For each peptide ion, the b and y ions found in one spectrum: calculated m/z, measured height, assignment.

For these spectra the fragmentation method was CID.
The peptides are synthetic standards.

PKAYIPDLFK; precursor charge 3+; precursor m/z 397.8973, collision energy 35
287.17 39 b5(2+)
310.18 100 y5(2+)
366.72 1 y6(2+)
407.27 3 y3
522.29 6 y4
523.29 3 b9(2+)
573.34 31 b5
619.34 59 y5

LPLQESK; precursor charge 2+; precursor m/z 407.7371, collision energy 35
147.11 1 y1
211.14 8 b2
234.14 20 y2
302.67 5 y5(2+)
324.23 2 b3
351.20 100 y6(2+)
363.19 3 y3
452.29 3 b4
491.25 5 y4
581.33 24 b5
604.33 27 y5
668.36 2 b6
701.38 32 y6

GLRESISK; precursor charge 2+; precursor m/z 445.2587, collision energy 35
147.11 19 y1
171.11 5 b2
217.63 5 y4(2+)
234.14 39 y2
327.21 8 b3
347.23 3 y3
360.21 2 y6(2+)
372.21 6 b7(2+)
416.75 31 y7(2+)
434.26 21 y4
456.26 12 b4
543.29 15 b5
563.30 7 y5
656.37 100 b6
719.40 4 y6
743.40 77 b7

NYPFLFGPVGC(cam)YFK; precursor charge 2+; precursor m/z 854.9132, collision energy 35
278.11 2 b2
375.17 1 b3
457.24 3 y3
522.23 1 b4
617.28 1 y4
635.32 8 b5
667.83 2 y11(2+)
674.30 6 y5
716.36 100 y12(2+)
773.37 1 y6
782.39 11 b6
797.89 11 y13(2+)
839.41 4 b7
870.42 10 y7
927.44 32 y8
1035.53 2 b9
1074.51 24 y9
1187.59 8 y10
1252.58 2 b11
1334.66 3 y11
1431.71 14 y12
1562.71 2 b13

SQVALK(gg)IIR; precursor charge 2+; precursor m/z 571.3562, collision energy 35
175.12 15 y1
216.10 47 b2
288.20 31 y2
315.17 33 b3
322.22 2 y4(2+)
371.22 4 b6(2+)
378.76 4 y5(2+)
386.20 13 b4
401.29 30 y3
414.28 6 y6(2+)
427.76 3 b7(2+)
463.81 40 y7(2+)
484.30 8 b8(2+)
499.29 23 b5
527.84 12 y8(2+)
643.42 59 y4
741.43 15 b6
756.51 46 y5
827.55 100 y6
854.51 17 b7
926.61 66 y7
967.59 30 b8

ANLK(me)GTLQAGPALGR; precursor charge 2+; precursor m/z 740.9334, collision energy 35
232.14 3 y2
345.22 3 y3
385.22 1 y8(2+)
416.26 5 y4
420.75 3 b8(2+)
456.27 3 b9(2+)
484.78 2 b10(2+)
498.30 10 b5
513.31 11 y5
533.31 2 b11(2+)
568.82 3 b12(2+)
570.34 21 y6
591.85 30 y12(2+)
599.35 6 b6
625.37 6 b13(2+)
641.37 23 y7
648.39 28 y13(2+)
653.88 5 b14(2+)
705.41 10 y14(2+)
712.44 27 b7
769.43 20 y8
840.49 10 b8
882.52 18 y9
911.53 10 b9
968.55 7 b10
983.56 18 y10
1040.58 100 y11
1065.61 12 b11
1136.64 5 b12
1182.70 13 y12
1249.73 5 b13
1295.78 1 y13
1306.75 3 b14

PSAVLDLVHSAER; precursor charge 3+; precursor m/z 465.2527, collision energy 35
175.12 6 y1
185.09 9 b2
256.13 5 b3
300.15 29 y5(2+)
349.68 6 y6(2+)
355.20 6 b4
375.20 5 y3
406.22 30 y7(2+)
468.28 1 b5
510.28 2 b10(2+)
520.28 24 y9(2+)
569.81 18 y10(2+)
583.31 15 b6
599.29 30 y5
605.33 87 y11(2+)
610.32 11 b12(2+)
648.85 100 y12(2+)
696.39 8 b7
698.36 9 y6
795.46 5 b8
811.44 3 y7
926.47 4 y8
1039.55 2 y9

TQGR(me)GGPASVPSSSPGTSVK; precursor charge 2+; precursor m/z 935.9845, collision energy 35
333.21 3 y3
434.26 3 y4
457.25 4 b4
463.25 1 b10(2+)
491.28 3 y5
511.77 2 b11(2+)
514.27 1 b5
571.29 6 b6
588.34 58 y6
668.35 2 b7
675.37 15 y7
690.85 1 b15(2+)
739.38 9 b8
762.40 8 y8
769.88 3 b17(2+)
792.92 2 y17(2+)
813.40 3 b18(2+)
821.43 12 y18(2+)
826.42 14 b9
849.43 6 y9
862.93 4 b19(2+)
885.46 1 y19(2+)
925.48 100 b10
946.48 60 y10
1022.54 2 b11
1045.55 11 y11
1109.57 8 b12
1132.58 8 y12
1196.60 15 b13
1283.63 75 b14
1300.67 4 y14
1357.70 3 y15
1414.72 8 y16
1437.71 5 b16
1538.76 7 b17
1625.79 3 b18
1724.86 3 b19

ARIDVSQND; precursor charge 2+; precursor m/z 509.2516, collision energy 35
228.15 5 b2
248.09 31 y2
321.68 2 b6(2+)
341.23 7 b3
376.15 16 y3
385.71 10 b7(2+)
442.73 71 b8(2+)
456.26 10 b4
463.18 59 y4
473.73 3 y8(2+)
555.32 100 b5
562.25 5 y5
642.36 11 b6
770.42 51 b7
790.36 7 y7
884.46 3 b8

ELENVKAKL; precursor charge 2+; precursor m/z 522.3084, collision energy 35
243.13 24 b2
260.20 25 y2
279.70 4 y5(2+)
331.23 35 y3
336.72 16 y6(2+)
357.20 1 b6(2+)
372.18 6 b3
392.71 20 b7(2+)
401.25 32 y7(2+)
456.76 100 b8(2+)
457.79 55 y8(2+)
459.33 79 y4
486.22 8 b4
558.40 24 y5
585.29 21 b5
672.44 57 y6
713.38 4 b6
784.42 28 b7
801.48 67 y7
912.51 18 b8
914.57 2 y8

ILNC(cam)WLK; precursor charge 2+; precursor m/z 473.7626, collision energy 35
147.11 2 y1
227.18 22 b2
260.20 1 y2
341.22 3 b3
360.68 2 y5(2+)
417.22 2 y6(2+)
446.28 2 y3
606.31 7 y4
687.33 2 b5
720.35 100 y5
800.41 5 b6
833.43 13 y6

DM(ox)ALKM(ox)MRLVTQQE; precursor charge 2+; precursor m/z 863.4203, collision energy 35
276.12 6 y2
334.11 17 b3
447.19 6 b4
505.23 17 y4
604.29 6 y5
611.31 6 b10(2+)
640.33 6 y10(2+)
696.87 6 y11(2+)
717.38 22 y6
722.32 6 b6
725.86 22 b12(2+)
732.39 39 y12(2+)
789.89 100 b13(2+)
805.91 100 y13(2+)
873.48 11 y7
1004.52 6 y8
1009.46 6 b8
1122.55 11 b9
1151.55 22 y9
1221.62 56 b10
1279.65 11 y10
1322.66 6 b11
1450.72 6 b12

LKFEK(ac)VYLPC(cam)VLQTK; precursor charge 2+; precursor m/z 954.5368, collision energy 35
376.22 2 y3
389.25 2 b3
489.30 6 y4
518.30 3 b4
588.37 1 y5
688.40 9 b5
710.39 1 b11(2+)
748.40 3 y6
787.47 31 b6
833.95 3 y13(2+)
845.45 100 y7
881.48 3 b14(2+)
897.99 5 y14(2+)
958.54 2 y8
1063.62 67 b8
1121.60 67 y9
1160.67 2 b9
1220.67 28 y10
1320.70 2 b10
1390.78 12 y11
1419.77 7 b11
1519.82 8 y12
1532.85 8 b12
1660.91 5 b13
1666.89 11 y13

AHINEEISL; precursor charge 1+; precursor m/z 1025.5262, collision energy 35
322.19 3 b3
436.23 3 b4
565.27 11 b5
694.32 43 b6
704.35 4 y6
807.40 100 b7
817.43 2 y7
894.43 56 b8
954.49 2 y8